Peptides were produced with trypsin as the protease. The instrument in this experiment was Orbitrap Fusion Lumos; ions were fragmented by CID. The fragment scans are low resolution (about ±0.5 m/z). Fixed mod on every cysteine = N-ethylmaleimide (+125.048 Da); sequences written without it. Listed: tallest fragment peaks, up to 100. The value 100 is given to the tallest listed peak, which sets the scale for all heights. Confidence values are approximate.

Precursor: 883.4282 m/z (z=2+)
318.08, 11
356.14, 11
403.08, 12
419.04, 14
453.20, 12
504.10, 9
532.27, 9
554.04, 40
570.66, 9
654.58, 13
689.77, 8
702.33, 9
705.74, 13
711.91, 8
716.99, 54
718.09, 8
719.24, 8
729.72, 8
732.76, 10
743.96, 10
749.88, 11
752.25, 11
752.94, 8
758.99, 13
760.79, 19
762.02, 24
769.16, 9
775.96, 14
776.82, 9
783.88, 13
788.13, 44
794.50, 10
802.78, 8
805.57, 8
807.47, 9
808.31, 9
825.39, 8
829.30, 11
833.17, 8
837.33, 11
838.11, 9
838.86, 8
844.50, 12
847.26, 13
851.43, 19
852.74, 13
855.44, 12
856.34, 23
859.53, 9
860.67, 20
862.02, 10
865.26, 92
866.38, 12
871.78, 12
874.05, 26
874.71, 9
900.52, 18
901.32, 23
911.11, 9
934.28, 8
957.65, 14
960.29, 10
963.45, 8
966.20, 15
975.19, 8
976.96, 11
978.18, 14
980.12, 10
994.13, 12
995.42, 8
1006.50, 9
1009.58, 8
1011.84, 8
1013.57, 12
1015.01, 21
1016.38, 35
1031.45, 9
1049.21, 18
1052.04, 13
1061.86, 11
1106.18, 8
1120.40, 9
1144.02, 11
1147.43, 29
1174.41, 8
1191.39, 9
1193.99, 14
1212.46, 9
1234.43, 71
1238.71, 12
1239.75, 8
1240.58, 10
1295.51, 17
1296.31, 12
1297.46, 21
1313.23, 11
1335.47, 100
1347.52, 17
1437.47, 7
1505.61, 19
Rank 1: FLGITSMDLAYTYDR [0.99]
Molecular formula: C80H120N18O25S
Theoretical neutral mass: 1764.8393 Da
Cleavages seen: 11 of 14
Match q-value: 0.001
Source protein: Aminopeptidase NAALADL1 (Naaladl1, Q7M758)
Organism: Mus musculus
Observed mass: 1764.842 Da
Termini: one end was not made by the enzyme
Order not shown by the fragments: F1-L2, Y13-R15
Explained peaks: 1335.47 y11+ | 865.26 b8+ | 1234.43 y10+ | 716.99 y5+ | 788.13 y6+ | 554.04 y4+ | 1016.38 y8+ | 1147.43 y9+ | 901.32 y7+ | 1505.61 y13+ | 1295.51 b12-H2O+ | 847.26 b8-H2O+ | 1296.31 b12-H2O+ isotope | 453.20 y3+ | 403.08 a4+ | 866.38 b8+ isotope | 318.08 b3+ | 960.29 b9-H2O+ | 1212.46 b11+ | 532.27 b5+ | 504.10 a5+ | 1031.45 b10-H2O+ | 718.09 y5+ isotope